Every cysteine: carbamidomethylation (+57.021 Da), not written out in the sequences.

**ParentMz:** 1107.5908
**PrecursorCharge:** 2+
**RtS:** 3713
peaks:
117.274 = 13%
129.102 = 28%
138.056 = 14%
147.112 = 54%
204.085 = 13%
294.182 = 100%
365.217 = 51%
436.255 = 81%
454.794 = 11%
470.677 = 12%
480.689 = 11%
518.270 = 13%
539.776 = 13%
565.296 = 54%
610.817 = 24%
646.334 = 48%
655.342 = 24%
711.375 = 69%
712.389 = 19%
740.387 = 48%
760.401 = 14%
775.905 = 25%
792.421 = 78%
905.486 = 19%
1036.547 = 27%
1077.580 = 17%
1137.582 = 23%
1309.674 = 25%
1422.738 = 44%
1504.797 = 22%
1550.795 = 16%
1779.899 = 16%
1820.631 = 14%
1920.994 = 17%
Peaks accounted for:
- 147.11: y1
- 294.18: y2
- 365.22: y3
- 436.26: y4
- 565.30: y5
- 792.42: y8
- 1077.58: y11
- 1036.55: y20^2+
- 711.38: b7
- 1137.58: b11
- 1309.67: b13
- 655.34: b13^2+
- 1422.74: b14
- 740.39: b15^2+
- 1550.80: b16
- 775.91: b16^2+
- 1920.99: b20
- 129.10: y1-H2O
- 610.82: b12-H2O^2+
- 646.33: b13-H2O^2+
Proposed peptides:
  AAPLSRDPTEVTAIGAVEAAFK, 0.99
Modifications: none
Monoisotopic mass: 2213.1692 Da
Matched intensity: 81%
Backbone bonds with an ion: 12 of 21
Source protein: Pyruvate kinase PKLR (PKLR, P30613)
Protein positions: 444-465
Residues whose order the peaks leave open: P3-D7, P8-V11, T12-A13

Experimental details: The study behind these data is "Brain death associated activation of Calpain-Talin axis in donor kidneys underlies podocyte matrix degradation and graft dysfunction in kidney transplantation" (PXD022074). Material from Homo sapiens was analysed. The sample: run type: fraction series; material: kidney cortex biopsy, pooled; fraction: gel slice 12. Proteins were proteolysed with trypsin. Instrument used: Q Exactive HF.